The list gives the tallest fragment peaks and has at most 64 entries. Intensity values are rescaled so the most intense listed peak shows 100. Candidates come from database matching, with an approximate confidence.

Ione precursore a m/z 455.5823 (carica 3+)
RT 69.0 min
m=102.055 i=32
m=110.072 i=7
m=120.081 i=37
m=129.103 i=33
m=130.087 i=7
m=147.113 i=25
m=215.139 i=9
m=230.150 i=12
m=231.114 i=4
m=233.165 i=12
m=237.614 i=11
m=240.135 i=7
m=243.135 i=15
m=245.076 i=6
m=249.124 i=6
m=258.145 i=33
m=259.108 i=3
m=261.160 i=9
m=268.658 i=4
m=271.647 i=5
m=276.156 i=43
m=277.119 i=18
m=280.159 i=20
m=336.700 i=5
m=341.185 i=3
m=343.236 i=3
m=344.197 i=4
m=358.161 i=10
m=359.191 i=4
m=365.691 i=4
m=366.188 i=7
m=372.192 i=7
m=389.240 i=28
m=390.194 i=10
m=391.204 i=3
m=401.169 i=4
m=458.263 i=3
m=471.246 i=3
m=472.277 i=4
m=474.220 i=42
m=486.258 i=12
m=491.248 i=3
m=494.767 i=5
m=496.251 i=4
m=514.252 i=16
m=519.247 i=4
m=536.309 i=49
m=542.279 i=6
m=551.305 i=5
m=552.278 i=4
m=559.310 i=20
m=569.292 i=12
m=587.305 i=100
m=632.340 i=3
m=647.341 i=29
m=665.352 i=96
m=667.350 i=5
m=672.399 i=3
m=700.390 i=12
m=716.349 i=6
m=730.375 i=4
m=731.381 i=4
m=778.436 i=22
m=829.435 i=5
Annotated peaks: {"y1": 147.113, "y2": 276.156, "y3": 389.240, "y4": 536.309, "y4(2+)": 268.658, "y5": 665.352, "y6": 778.436, "y10(2+)": 632.340, "b2": 230.150, "b3": 359.191, "b4": 474.220, "b4(2+)": 237.614, "b5": 587.305, "b6": 700.390, "b7": 829.435, "y1-H2O": 129.103, "y1-NH3": 130.087, "y2-H2O": 258.145, "y5-H2O": 647.341, "y8-H2O(2+)": 494.767, "b3-H2O": 341.185, "b5-H2O": 569.292, "a5": 559.310, "IE-CO internal": 215.139, "FI-CO internal": 233.165, "IE internal": 243.135, "ED internal": 245.076, "EF-CO internal": 249.124, "EF-H2O internal": 259.108, "FI internal": 261.160, "EF internal": 277.119, "EDI internal": 358.161, "EDII internal": 471.246, "KEDI internal": 486.258, "EFIE internal": 519.247, "imm(E)": 102.055, "imm(F)": 120.081}
Possible sequences:
1) TKEDIIEFIEK, 99%
PTMs: none
Elemental formula: C62H101N13O21
Error: +1.2 ppm
Share of listed intensity explained: 83%
Cleavages seen: 10 of 10
Precursor neutral mass: 1363.725 Da
Residues the ladder does not order: none

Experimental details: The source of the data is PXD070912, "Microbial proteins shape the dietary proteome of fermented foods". The sample was digested using trypsin. Data were collected with HCD fragmentation on Orbitrap Exploris 480.